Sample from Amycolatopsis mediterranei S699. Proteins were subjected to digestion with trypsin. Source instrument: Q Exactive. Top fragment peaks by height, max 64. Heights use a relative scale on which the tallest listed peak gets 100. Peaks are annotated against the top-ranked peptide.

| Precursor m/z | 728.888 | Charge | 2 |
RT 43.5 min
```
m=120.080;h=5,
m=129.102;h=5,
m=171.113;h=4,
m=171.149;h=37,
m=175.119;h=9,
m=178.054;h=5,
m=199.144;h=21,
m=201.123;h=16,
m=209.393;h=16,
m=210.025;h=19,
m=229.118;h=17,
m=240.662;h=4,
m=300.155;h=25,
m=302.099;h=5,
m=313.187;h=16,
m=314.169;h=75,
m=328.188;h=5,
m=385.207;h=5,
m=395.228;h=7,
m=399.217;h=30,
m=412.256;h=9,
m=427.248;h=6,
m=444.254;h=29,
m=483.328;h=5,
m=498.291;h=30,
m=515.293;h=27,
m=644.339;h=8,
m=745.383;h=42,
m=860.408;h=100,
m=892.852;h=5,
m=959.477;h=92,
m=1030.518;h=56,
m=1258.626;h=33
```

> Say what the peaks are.
175.12: y1 +R, 444.25: y4 +PAT, 515.29: y5 +A, 644.34: y6 +E, 745.38: y7 +T, 860.41: y8 +D, 959.48: y9 +V, 1030.52: y10 +A, 1258.63: y12 +DL, 199.14: b2 +VV, 314.17: b3 +D, 498.29: b5 +LA, 171.15: a2, 171.11: AV internal, 201.12: DL-28 internal, 229.12: DL internal, 300.16: DLA internal, 328.19: VDL internal

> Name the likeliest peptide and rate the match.
VVDLAVDTEAPATR 99%

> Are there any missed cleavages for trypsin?
The peptide contains none.

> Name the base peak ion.
That's y8 at m/z 860.408, in other words the last 8 residues (DTEAPATR), charge 1+.

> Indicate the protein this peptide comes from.
Nicotinate-nucleotide--dimethylbenzimidazole phosphoribosyltransferase (cobT, A0A9R0NU94), residues 112 to 125.

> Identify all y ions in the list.
y1, y4, y5, y6, y7, y8, y9, y10 and y12.